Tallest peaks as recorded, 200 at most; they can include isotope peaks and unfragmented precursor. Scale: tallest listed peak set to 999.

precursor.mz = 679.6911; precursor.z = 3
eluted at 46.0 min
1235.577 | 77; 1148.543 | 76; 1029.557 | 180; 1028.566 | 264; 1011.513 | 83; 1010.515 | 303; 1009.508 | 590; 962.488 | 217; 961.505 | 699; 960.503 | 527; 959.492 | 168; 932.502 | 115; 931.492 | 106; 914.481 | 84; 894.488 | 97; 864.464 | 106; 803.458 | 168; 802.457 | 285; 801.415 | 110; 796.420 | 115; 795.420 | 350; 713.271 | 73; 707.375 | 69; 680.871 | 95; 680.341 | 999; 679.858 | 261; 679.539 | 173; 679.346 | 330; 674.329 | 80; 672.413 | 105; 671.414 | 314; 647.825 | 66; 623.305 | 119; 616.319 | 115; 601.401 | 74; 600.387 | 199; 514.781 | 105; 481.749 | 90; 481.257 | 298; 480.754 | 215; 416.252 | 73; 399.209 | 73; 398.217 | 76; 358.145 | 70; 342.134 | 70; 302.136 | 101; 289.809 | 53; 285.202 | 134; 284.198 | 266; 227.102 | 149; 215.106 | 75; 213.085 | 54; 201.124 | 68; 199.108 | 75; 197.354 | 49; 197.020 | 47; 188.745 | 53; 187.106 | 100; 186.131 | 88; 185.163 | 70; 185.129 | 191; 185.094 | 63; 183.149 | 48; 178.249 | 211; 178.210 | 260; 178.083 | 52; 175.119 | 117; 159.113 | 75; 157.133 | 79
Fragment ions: 175.12 y1 | 600.39 y5 | 671.41 y6 | 802.46 y7 | 931.49 y8 | 1028.57 y9 | 514.78 y9++ | 399.21 b4 | 795.42 b8 | 894.49 b9 | 1009.51 b10 | 1235.58 b12 | 914.48 y8-NH3 | 358.15 internal PEM | 672.41 y6 M+1 | 796.42 b8 M+1 | 803.46 y7 M+1 | 932.50 y8 M+1 | 1010.52 b10 M+1 | 1011.51 b10 M+2
What it could be:
- AGNRPLADVDPEMAALIQR | 99%
Modified residues: none; Monoisotopic mass: 2036.0473 Da; Precursor mass error: +2.0 ppm; Bond coverage: 9 of 18; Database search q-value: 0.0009; Protein match: glycine hydroxymethyltransferase (A0A344TB00); Residues: 18-36; Observed mass: 2036.051 Da; Peptide ends: one end was not made by the enzyme

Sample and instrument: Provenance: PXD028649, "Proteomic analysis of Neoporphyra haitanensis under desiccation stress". The sample derives from Pyropia haitanensis. The sample: material: thalli; treatment: desiccation to 5% relative water content. Enzyme used for proteolysis: trypsin. MS instrument: Orbitrap Fusion Lumos | fragmentation: HCD.